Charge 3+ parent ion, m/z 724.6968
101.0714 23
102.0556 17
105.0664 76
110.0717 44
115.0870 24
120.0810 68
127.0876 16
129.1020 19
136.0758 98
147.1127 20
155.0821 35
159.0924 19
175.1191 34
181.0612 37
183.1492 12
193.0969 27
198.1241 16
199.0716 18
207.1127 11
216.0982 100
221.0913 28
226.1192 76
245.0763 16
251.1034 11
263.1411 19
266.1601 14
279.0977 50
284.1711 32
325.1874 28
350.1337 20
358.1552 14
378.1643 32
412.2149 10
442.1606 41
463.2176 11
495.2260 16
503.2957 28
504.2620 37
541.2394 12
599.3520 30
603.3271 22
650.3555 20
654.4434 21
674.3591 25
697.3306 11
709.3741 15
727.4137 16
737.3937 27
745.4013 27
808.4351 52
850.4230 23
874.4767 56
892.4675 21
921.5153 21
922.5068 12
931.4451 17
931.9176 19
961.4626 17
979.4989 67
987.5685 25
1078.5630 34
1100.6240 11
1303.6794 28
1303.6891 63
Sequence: SQYDYVLPQVSFAAVGYHK, near certain
Molecular formula: C102H146N24O29 | Calculated mass: 2171.0688 Da | Intensity explained: 42% | Backbone bonds with an ion: 11 of 18 | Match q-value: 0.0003 | Protein match: Nodal modulator 1 (Nomo1, D3ZSA9) | Location: 1113-1131 | Protein's organism: Rattus norvegicus | Precursor neutral mass: 2171.069 Da | Residues whose order the peaks leave open: S1-Q2, Y3-L7, P8-Q9, G16-Y17
What each peak is:
101.0714 23 Q immonium
102.0556 17 ?
105.0664 76 ?
110.0717 44 H immonium
115.0870 24 ?
120.0810 68 F immonium
127.0876 16 ?
129.1020 19 y1-H2O
136.0758 98 Y immonium
147.1127 20 y1
155.0821 35 ?
159.0924 19 ?
175.1191 34 ?
181.0612 37 ?
183.1492 12 ?
193.0969 27 ?
198.1241 16 ?
199.0716 18 b2-NH3
207.1127 11 ?
216.0982 100 b2
221.0913 28 ?
226.1192 76 ?
245.0763 16 ?
251.1034 11 ?
263.1411 19 ?
266.1601 14 y2-H2O
279.0977 50 ?
284.1711 32 y2
325.1874 28 internal-PQV
350.1337 20 ?
358.1552 14 ?
378.1643 32 internal-DYV
412.2149 10 ?
442.1606 41 internal-YDY
463.2176 11 ?
495.2260 16 ?
503.2957 28 ?
504.2620 37 y4
541.2394 12 ?
599.3520 30 ?
603.3271 22 y5
650.3555 20 ?
654.4434 21 ?
674.3591 25 y6
697.3306 11 ?
709.3741 15 ?
727.4137 16 ?
737.3937 27 ?
745.4013 27 y7
808.4351 52 ?
850.4230 23 ?
874.4767 56 ?
892.4675 21 y8
921.5153 21 ?
922.5068 12 ?
931.4451 17 ?
931.9176 19 ?
961.4626 17 ?
979.4989 67 y9
987.5685 25 ?
1078.5630 34 y10
1100.6240 11 ?
1303.6794 28 y12
1303.6891 63 ?

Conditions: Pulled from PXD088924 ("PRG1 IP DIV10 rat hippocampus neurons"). The origin of the sample is Rattus norvegicus. Sample conditions: material: primary hippocampal neurons, immunoprecipitate; time: 10 days in vitro. The protease used was trypsin. The measurements were made on Q Exactive HF-X. Peaks come from MaxQuant's processed lists, in which most multiply charged fragments are given as 1+.